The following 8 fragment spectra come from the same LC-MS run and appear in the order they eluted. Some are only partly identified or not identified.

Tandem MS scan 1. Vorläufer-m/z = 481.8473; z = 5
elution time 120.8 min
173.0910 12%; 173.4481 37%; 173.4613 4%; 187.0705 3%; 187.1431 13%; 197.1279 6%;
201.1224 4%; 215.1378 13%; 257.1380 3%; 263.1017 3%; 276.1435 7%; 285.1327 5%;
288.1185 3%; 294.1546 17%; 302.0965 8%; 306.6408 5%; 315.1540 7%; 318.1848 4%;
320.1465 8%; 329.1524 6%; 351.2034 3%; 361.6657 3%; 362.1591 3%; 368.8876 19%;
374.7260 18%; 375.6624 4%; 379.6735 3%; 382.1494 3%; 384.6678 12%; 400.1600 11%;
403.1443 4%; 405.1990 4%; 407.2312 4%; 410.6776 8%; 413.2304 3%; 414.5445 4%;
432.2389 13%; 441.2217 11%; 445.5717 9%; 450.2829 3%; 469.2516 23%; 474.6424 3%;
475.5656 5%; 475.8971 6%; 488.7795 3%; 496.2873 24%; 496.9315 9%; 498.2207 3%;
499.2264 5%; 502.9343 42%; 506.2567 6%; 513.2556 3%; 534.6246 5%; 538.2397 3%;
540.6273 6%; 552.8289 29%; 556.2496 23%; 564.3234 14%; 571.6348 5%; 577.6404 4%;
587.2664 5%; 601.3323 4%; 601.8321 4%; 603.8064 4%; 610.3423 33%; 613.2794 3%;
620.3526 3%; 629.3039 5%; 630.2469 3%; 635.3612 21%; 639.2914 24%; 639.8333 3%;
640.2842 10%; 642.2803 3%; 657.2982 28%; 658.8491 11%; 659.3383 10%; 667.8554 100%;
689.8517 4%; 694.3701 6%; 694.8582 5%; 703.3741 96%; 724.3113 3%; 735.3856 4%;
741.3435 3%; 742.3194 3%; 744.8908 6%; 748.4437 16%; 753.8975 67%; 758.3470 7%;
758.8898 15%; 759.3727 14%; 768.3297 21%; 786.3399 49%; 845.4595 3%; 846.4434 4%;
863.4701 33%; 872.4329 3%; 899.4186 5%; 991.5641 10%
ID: GVHFDTELTADDLKDLANRFK (99%)
Cleavages seen: 16 of 20
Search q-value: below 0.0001
Protein: Pyruvate, phosphate dikinase (ppdK, C0CX47)
Peak identities: 173.0910 TA internal, 187.0705 AD internal, 187.1431 LT-28 internal, 197.1279 LT-18 internal, 215.1378 LT internal, 257.1380 HF-28 internal, 263.1017 FD internal, 276.1435 b3-18, 285.1327 HF internal, 288.1185 TAD internal, 294.1546 b3, 302.0965 ADD internal, 318.1848 y5^2+, 320.1465 b6-18^2+, 329.1524 b6^2+, 368.8876 y9^3+, 374.7260 y6^2+, 384.6678 b7-18^2+, 400.1600 HFD internal, 403.1443 TADD internal, 407.2312 y10^3+, 413.2304 a4, 432.2389 y7^2+, 441.2217 b4, 445.5717 y11^3+, 450.2829 y3, 469.2516 y12^3+, 496.2873 y8^2+, 499.2264 VHFD internal, 502.9343 y13^3+, 538.2397 b5-18, 540.6273 y14^3+, 552.8289 y9^2+, 556.2496 b5, 564.3234 y4, 601.3323 y10-18^2+, 601.8321 y10-17^2+, 610.3423 y10^2+, 629.3039 a6, 635.3612 y5, 639.2914 b6-18, 642.2803 b12-18^2+, 657.2982 b6, 658.8491 y11-18^2+, 659.3383 y11-17^2+, 667.8554 y11^2+, 694.3701 y12-18^2+, 694.8582 y12-17^2+, 703.3741 y12^2+, 744.8908 y13-18^2+, 748.4437 y6, 753.8975 y13^2+, 758.3470 a7, 768.3297 b7-18, 786.3399 b7, 845.4595 y7-18, 846.4434 y7-17, 863.4701 y7, 899.4186 b8, 991.5641 y8

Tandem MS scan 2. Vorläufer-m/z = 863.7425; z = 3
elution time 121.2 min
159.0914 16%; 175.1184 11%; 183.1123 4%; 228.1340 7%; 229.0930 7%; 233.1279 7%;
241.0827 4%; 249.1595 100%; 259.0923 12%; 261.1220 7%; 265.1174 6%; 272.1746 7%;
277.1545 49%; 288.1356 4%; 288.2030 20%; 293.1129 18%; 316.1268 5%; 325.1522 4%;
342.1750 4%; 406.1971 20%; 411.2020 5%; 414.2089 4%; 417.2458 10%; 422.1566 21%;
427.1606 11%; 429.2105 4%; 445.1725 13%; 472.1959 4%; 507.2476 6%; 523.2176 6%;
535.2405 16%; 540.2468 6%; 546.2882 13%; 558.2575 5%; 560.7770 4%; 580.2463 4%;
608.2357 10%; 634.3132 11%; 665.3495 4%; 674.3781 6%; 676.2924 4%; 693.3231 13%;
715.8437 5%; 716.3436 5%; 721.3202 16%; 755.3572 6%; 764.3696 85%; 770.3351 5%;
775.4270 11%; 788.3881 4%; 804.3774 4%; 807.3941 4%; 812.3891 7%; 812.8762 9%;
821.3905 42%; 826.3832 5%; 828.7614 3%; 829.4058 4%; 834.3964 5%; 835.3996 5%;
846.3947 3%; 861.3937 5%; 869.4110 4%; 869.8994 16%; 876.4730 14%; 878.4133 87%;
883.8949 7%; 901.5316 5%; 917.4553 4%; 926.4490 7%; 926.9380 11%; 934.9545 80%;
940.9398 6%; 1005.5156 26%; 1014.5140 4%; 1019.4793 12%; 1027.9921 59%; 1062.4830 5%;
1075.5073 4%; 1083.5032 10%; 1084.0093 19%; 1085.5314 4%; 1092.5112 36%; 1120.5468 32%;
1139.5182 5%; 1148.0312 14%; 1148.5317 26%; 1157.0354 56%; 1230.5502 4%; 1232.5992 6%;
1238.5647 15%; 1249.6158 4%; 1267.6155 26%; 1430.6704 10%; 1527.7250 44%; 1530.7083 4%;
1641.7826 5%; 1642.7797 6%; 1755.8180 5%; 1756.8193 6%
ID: IYEEWLNNPYFDETTKEELR (99%)
Cleavages seen: 19 of 19
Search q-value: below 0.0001
Protein: Phosphoglucomutase (CLOSTASPAR_06746, C0DBT9)
Peak identities: 159.0914 immonium W, 175.1184 y1, 228.1340 LN internal, 229.0930 NN internal, 233.1279 PY-28 internal, 241.0827 EE-18 internal, 249.1595 a2, 259.0923 EE internal, 261.1220 PY internal, 265.1174 YE-28 internal, 277.1545 b2, 288.1356 EW-28 internal, 288.2030 y2, 293.1129 YE internal, 316.1268 EW internal, 342.1750 LNN internal, 406.1971 b3, 411.2020 EWL-18 internal, 417.2458 y3, 422.1566 YEE internal, 427.1606 EEW-18 internal, 429.2105 EWL internal, 445.1725 EEW internal, 507.2476 a4, 523.2176 PYFD internal, 535.2405 b4, 546.2882 y4, 558.2575 EEWL internal, 560.7770 y9^2+, 608.2357 YEEW internal, 634.3132 y10^2+, 674.3781 y5, 693.3231 a5, 715.8437 y11^2+, 716.3436 y11^2+ M+1, 721.3202 b5, 755.3572 y12-18^2+, 764.3696 y12^2+, 775.4270 y6, 812.3891 y13-18^2+, 812.8762 y13-17^2+, 821.3905 y13^2+, 834.3964 b6, 835.3996 b6 M+1, 869.4110 y14-18^2+, 869.8994 y14-17^2+, 876.4730 y7, 878.4133 y14^2+, 926.4490 y15-17^2+, 934.9545 y15^2+, 1005.5156 y8, 1019.4793 y16-17^2+, 1027.9921 y16^2+, 1062.4830 b8, 1083.5032 y17-18^2+, 1084.0093 y17-17^2+, 1092.5112 y17^2+, 1120.5468 y9, 1148.0312 y18-18^2+, 1148.5317 y18-17^2+, 1157.0354 y18^2+, 1238.5647 y19^2+, 1249.6158 y10-18, 1267.6155 y10, 1430.6704 y11, 1527.7250 y12, 1641.7826 y13, 1642.7797 y13 M+1, 1755.8180 y14, 1756.8193 y14 M+1

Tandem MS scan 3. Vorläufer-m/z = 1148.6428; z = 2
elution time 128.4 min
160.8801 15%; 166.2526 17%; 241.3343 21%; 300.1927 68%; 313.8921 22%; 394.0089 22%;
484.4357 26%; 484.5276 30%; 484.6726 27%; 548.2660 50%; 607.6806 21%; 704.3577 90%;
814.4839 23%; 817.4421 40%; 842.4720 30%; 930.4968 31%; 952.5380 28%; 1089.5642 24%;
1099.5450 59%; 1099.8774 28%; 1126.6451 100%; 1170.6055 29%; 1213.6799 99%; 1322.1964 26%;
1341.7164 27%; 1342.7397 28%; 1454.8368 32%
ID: SVLLTAQELQSPVILGVSEGAGK (90%)
Cleavages seen: 7 of 22
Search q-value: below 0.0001
Protein: Fructose-1,6-bisphosphate aldolase, class II (fba, C0CU23)
Peak identities: 300.1927 b3, 548.2660 y6, 704.3577 y8, 817.4421 y9, 842.4720 b8, 1126.6451 y12, 1213.6799 y13, 1454.8368 y15

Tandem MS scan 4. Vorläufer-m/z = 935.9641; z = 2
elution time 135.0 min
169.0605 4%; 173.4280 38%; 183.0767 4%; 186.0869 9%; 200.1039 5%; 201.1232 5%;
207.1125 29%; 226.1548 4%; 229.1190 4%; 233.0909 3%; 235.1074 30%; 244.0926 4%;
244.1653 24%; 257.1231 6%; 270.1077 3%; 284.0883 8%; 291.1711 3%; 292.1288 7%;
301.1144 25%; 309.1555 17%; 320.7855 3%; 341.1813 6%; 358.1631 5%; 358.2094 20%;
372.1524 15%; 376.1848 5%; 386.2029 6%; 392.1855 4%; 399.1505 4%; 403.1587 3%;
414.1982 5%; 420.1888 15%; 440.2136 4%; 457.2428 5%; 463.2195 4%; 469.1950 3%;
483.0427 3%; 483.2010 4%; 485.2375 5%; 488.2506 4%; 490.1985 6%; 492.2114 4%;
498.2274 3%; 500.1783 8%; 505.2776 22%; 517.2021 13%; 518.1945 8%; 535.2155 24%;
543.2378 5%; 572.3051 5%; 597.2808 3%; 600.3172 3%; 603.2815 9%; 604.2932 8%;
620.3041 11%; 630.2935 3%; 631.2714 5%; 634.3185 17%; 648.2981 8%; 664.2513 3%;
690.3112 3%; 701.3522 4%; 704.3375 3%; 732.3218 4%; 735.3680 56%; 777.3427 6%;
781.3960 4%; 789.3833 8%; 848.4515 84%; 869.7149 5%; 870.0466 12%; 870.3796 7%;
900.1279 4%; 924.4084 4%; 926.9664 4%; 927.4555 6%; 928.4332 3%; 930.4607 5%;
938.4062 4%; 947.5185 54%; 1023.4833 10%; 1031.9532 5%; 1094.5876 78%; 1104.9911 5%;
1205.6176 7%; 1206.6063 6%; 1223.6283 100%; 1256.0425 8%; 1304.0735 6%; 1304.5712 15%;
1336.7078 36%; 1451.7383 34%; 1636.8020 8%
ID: YAGQDIEFVITEFNPK (99%)
Cleavages seen: 13 of 15
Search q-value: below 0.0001
Peak identities: 186.0869 GQ internal, 201.1232 DI-28 internal, 207.1125 a2, 226.1548 y2-18, 229.1190 DI internal, 235.1074 b2, 244.0926 QD internal, 244.1653 y2, 257.1231 AGQ internal, 292.1288 b3, 301.1144 GQD internal, 341.1813 y3-17, 358.1631 DIE internal, 358.2094 y3, 372.1524 AGQD internal, 376.1848 EFV internal, 403.1587 b4-17, 414.1982 GQDI internal, 420.1888 b4, 488.2506 y4-17, 492.2114 TEFN internal, 505.2776 y4, 517.2021 b5-18, 535.2155 b5, 620.3041 a6, 630.2935 b6-18, 631.2714 b6-17, 634.3185 y5, 648.2981 b6, 735.3680 y6, 777.3427 b7, 781.3960 y13-18^2+, 848.4515 y7, 924.4084 b8, 926.9664 prec-18^2+, 927.4555 prec-17^2+, 947.5185 y8, 1023.4833 b9, 1094.5876 y9, 1205.6176 y10-18, 1206.6063 y10-17, 1223.6283 y10, 1336.7078 y11, 1451.7383 y12

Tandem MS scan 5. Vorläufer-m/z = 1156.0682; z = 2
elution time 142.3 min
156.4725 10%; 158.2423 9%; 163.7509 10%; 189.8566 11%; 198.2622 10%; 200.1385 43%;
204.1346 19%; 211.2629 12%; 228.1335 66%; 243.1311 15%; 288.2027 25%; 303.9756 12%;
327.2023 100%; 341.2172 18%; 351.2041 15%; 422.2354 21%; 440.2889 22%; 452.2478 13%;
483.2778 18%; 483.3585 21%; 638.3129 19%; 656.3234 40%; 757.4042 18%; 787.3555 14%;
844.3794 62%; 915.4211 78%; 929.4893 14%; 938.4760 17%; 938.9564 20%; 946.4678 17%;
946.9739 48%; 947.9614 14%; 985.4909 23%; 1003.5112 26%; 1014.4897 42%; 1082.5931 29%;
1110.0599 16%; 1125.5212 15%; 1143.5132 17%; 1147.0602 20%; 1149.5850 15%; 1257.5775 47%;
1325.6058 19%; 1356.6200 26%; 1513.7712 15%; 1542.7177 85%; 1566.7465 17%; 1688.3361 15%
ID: QVIEADIPMSELFGYNTDLR (90%)
Cleavages seen: 5 of 19
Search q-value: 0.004
Peak identities: 200.1385 a2, 228.1335 b2, 288.2027 y2, 341.2172 b3, 452.2478 b4-18, 638.3129 b6-18, 656.3234 b6, 1147.0602 prec-18^2+, 1542.7177 y13

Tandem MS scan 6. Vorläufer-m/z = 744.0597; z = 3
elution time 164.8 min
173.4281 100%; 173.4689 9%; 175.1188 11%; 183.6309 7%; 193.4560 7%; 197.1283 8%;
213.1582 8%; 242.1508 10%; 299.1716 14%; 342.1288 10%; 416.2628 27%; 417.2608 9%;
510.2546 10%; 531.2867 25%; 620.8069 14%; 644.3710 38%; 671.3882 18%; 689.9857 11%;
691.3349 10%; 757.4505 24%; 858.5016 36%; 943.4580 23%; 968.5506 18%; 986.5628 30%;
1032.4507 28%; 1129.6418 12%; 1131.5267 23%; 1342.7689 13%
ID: VLTEM[Oxidation]TPDEVIQTLLDAGLR (99%)
Cleavages seen: 11 of 19
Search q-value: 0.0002
Protein: Respiratory-chain NADH dehydrogenase 51 Kd subunit (CLOSTASPAR_04869, C0D6H2)
Peak identities: 175.1188 y1, 213.1582 b2, 242.1508 IQ internal, 342.1288 PDE internal, 416.2628 y4, 531.2867 y5, 644.3710 y6, 691.3349 b6, 757.4505 y7, 858.5016 y8, 968.5506 y9-18, 986.5628 y9, 1032.4507 b9, 1131.5267 b10

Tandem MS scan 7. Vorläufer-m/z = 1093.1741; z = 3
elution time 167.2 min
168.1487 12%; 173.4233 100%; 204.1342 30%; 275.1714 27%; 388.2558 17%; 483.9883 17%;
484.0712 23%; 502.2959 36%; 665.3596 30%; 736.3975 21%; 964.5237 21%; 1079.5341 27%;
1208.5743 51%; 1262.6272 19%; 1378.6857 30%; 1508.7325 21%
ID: TDVPC[+58.0055]FSLLNTATGEYEGLEDDLAYNIAGK (90%)
Protein: ABC transporter, substrate-binding protein, family 3 (CLOSTASPAR_00467, C0CU18)
Peak identities: 204.1342 y2, 275.1714 y3, 388.2558 y4, 502.2959 y5, 665.3596 y6, 736.3975 y7, 1079.5341 y10, 1208.5743 y11, 1378.6857 y13

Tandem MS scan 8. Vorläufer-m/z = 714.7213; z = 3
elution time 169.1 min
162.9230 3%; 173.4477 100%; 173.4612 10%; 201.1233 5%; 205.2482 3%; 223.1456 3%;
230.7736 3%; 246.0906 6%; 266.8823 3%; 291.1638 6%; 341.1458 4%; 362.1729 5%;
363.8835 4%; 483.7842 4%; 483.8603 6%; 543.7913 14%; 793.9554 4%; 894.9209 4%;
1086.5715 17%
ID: MNIISIVVDAPQDAISALSGK (60%)
Peak identities: 246.0906 b2, 291.1638 y3, 341.1458 PQD internal, 543.7913 y11^2+, 1086.5715 y11

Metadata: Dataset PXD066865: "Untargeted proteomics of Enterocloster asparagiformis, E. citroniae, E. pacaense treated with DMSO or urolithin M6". Conditions of this sample: material: cell lysate; treatment: vehicle (DMSO); time: 4 h. Enzyme: trypsin. Data were collected on Orbitrap Fusion.